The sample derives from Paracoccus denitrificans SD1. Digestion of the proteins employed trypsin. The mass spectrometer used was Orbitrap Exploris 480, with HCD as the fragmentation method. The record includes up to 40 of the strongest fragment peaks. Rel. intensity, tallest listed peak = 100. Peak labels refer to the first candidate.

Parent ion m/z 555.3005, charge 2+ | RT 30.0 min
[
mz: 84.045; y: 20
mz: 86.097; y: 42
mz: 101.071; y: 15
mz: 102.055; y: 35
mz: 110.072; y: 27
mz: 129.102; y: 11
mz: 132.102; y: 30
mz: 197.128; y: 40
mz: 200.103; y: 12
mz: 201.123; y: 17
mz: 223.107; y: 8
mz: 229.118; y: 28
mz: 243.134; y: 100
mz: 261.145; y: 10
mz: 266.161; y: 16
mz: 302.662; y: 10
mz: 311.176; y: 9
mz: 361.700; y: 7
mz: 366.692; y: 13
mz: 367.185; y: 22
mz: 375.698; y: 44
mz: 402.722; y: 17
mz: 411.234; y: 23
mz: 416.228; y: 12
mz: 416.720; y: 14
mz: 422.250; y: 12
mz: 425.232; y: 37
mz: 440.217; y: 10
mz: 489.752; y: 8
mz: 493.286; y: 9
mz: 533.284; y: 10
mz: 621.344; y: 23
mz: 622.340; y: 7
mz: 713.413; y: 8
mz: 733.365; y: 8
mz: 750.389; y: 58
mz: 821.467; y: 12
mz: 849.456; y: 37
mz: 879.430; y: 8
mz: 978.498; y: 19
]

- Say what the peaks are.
  132.102  y1
261.145  y2
266.161  b2
422.250  b4
493.286  b5
621.344  b6
311.176  b6++
750.389  b7
375.698  b7++
849.456  b8
425.232  b8++
978.498  b9
489.752  b9++
243.134  y2-H2O
302.662  b6-NH3++
733.365  b7-NH3
366.692  b7-H2O++
367.185  b7-NH3++
416.228  b8-H2O++
416.720  b8-NH3++
821.467  a8
200.103  internal AQ
201.123  internal EV-CO
229.118  internal EV
84.045  immonium E-H2O
86.097  immonium L/I
101.071  immonium Q
102.055  immonium E
110.072  immonium H

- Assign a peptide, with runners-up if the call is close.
  HKGVAQEVEI 99%

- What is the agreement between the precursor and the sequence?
  theoretical_mz=555.3011; error=-1.1 ppm.

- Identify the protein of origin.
  Iminosuccinate reductase (bhcD, A1B8Z0), residues 311 to 320.